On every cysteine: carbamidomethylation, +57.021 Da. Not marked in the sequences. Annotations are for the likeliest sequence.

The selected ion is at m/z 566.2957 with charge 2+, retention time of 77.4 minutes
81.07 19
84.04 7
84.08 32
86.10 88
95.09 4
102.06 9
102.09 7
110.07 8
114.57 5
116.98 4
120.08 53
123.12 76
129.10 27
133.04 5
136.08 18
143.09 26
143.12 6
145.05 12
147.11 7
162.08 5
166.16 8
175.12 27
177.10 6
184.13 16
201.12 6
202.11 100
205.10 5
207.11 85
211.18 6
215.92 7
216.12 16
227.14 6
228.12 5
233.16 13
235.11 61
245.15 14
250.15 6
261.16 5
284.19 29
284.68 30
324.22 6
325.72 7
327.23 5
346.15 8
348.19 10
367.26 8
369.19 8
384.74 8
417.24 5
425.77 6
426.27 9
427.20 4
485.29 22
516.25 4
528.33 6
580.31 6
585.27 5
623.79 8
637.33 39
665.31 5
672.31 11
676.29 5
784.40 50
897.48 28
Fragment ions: immonium E-H2O 84.04, immonium L/I 86.10, immonium E 102.06, immonium F 120.08, immonium Y 136.08, y1 175.12, int(FG-CO) 177.10, int(FG) 205.10, a2 207.11, int(FL-CO) 233.16, b2 235.11, int(FL) 261.16, b3 348.19, y3 417.24, y4 580.31, y5 637.33, y6 784.40, y7 897.48
Best match: SFLFGYLER
P(correct): 0.99
Molecular formula: C55H78N12O14 | Precursor mass error: +0.7 ppm | Explained intensity: 45% | Backbone bonds with an ion: 6 of 8 | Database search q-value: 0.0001 | Organism: Ectocarpus siliculosus | Order taken from the database: S1-F2, L7-E8

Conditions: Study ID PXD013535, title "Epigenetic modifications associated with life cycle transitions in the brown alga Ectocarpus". The analysed material came from Ectocarpus siliculosus. The sample: strain: Ec32; material: histones from isolated nuclei; extract: acid-extracted histones, SDS-PAGE gel band, protease digest. The digesting enzyme was trypsin. Instrument used: Q Exactive HF-X. Fragmentation used: HCD.